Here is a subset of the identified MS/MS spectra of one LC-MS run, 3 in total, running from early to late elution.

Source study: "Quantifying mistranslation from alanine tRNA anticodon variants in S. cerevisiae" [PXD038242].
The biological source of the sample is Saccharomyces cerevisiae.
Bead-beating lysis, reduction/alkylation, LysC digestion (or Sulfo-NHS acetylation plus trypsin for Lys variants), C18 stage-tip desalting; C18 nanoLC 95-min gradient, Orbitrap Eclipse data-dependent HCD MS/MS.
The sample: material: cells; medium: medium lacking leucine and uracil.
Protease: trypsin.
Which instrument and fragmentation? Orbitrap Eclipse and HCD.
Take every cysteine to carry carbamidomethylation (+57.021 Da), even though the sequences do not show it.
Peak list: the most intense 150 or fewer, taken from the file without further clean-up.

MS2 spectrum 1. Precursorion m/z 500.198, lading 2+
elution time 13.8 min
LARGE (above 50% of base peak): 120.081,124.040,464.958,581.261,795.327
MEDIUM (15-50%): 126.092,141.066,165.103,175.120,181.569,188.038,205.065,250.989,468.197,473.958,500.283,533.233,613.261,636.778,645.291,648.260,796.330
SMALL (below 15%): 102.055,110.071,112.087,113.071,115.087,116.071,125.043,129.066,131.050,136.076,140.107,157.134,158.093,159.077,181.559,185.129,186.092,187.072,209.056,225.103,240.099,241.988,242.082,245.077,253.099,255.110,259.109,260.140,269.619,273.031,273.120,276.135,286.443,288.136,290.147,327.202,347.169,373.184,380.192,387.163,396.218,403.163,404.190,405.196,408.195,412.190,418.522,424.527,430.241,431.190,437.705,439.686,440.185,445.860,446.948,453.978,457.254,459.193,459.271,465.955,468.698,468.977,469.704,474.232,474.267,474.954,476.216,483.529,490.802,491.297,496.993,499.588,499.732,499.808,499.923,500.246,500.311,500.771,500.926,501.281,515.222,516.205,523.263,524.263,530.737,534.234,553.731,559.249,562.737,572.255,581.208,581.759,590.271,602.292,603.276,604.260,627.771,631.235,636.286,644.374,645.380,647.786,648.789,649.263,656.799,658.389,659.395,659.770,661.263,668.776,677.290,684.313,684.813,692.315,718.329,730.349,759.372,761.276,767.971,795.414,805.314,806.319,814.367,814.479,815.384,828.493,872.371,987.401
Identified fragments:
m/z 175.120: y1+ +R
m/z 290.147: y2+ +D
m/z 404.190: y3+ +N
m/z 533.233: y4+ +E
m/z 648.260: y5+ +D
m/z 795.327: y6+ +F
m/z 205.065: b2+ +GM[+15.9949]
m/z 158.093: y1-NH3+
m/z 273.120: y2-NH3+
m/z 387.163: y3-NH3+
m/z 515.222: y4-H2O+
m/z 516.205: y4-NH3+
m/z 631.235: y5-NH3+
m/z 141.066: b2-CH4SO+
m/z 288.136: b3-CH4SO+
m/z 403.163: b4-CH4SO+
m/z 761.276: b7-CH4SO+
m/z 468.197: parent-CH4SO++
m/z 102.055: imm(E)
m/z 112.087: imm(R-NH3)
m/z 120.081: imm(F)
m/z 405.196: y3+ isotope
m/z 468.698: parent-CH4SO++ isotope
m/z 534.234: y4+ isotope
m/z 649.263: y5+ isotope
m/z 796.330: y6+ isotope
Call: GM[+15.9949]FDENDR, almost certain
Residues the ladder does not order: G1-M2

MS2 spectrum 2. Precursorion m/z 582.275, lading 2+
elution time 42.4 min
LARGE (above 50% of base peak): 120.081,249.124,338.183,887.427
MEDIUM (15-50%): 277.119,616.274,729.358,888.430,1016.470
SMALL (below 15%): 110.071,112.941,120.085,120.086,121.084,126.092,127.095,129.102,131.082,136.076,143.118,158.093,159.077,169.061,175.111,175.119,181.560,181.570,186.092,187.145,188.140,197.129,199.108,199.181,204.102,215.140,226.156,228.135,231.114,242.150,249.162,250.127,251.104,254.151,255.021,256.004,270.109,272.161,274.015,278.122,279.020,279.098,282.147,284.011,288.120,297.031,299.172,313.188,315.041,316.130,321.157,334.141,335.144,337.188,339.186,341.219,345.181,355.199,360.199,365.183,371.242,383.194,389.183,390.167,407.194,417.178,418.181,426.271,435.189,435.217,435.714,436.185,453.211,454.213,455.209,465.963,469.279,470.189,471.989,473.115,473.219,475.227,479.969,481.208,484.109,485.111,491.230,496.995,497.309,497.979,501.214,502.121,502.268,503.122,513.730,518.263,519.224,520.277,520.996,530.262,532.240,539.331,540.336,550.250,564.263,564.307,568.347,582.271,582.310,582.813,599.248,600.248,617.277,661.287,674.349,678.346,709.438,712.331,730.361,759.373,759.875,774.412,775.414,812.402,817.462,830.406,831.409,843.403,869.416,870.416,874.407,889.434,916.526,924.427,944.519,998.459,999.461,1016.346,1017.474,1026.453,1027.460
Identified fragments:
m/z 175.119: y1+ +R
m/z 338.183: y2+ +Y
m/z 453.211: y3+ +D
m/z 616.274: y4+ +Y
m/z 729.358: y5+ +I
m/z 365.183: y5++
m/z 830.406: y6+ +T
m/z 887.427: y7+ +G
m/z 1016.470: y8+ +E
m/z 277.119: b2+ +FE
m/z 334.141: b3+ +G
m/z 435.189: b4+ +T
m/z 158.093: y1-NH3+
m/z 321.157: y2-NH3+
m/z 436.185: y3-NH3+
m/z 599.248: y4-NH3+
m/z 712.331: y5-NH3+
m/z 812.402: y6-H2O+
m/z 407.194: y6-NH3++
m/z 869.416: y7-H2O+
m/z 435.217: y7-H2O++
m/z 998.459: y8-H2O+
m/z 316.130: b3-H2O+
m/z 417.178: b4-H2O+
m/z 530.262: b5-H2O+
m/z 249.124: a2+
m/z 582.271: parent++
m/z 131.082: GT-CO internal
m/z 159.077: GT internal
m/z 187.145: TI-CO internal
m/z 197.129: TI-H2O internal
m/z 215.140: TI internal
m/z 251.104: YD-CO internal
m/z 254.151: GTI-H2O internal
m/z 270.109: EGT-H2O internal
m/z 272.161: GTI internal
m/z 279.098: YD internal
m/z 288.120: EGT internal
m/z 120.081: imm(F)
m/z 136.076: imm(Y)
m/z 121.084: imm(F) isotope
m/z 250.127: a2+ isotope
m/z 278.122: b2+ isotope
m/z 335.144: b3+ isotope
m/z 339.186: y2+ isotope
m/z 418.181: b4-H2O+ isotope
m/z 435.714: y7-H2O++ isotope
m/z 454.213: y3+ isotope
m/z 600.248: y4-NH3+ isotope
m/z 617.277: y4+ isotope
m/z 730.361: y5+ isotope
m/z 831.409: y6+ isotope
m/z 870.416: y7-H2O+ isotope
m/z 888.430: y7+ isotope
m/z 889.434: y7+ 2nd isotope
m/z 999.461: y8-H2O+ isotope
m/z 1017.474: y8+ isotope
Call: FEGTIYDYR, almost certain
Residues the ladder does not order: none

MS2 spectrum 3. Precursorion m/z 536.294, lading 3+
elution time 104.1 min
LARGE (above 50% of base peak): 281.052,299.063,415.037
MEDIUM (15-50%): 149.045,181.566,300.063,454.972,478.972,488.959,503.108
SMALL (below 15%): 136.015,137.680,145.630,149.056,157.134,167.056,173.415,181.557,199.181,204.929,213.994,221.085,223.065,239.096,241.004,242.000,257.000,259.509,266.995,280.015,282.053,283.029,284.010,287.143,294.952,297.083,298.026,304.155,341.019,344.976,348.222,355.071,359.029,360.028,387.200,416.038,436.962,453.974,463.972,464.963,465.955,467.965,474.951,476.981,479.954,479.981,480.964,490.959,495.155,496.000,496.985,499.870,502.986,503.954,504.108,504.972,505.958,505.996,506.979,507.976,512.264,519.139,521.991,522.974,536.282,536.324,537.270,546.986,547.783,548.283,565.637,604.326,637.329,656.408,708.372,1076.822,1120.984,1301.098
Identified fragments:
m/z 387.200: y3+ +PDR
m/z 708.372: y6+ +AHI
m/z 512.264: y9++ +LSD
m/z 547.783: y10++ +A
m/z 604.326: y11++ +L
m/z 287.143: b2+ +[+42.0106]-ML
m/z 548.283: y10++ isotope
Call: [+42.0106]-MLLLALSDAHIPDR, highly likely
Residues the ladder does not order: M1-L2, L6-D8, A9-I11, P12-R14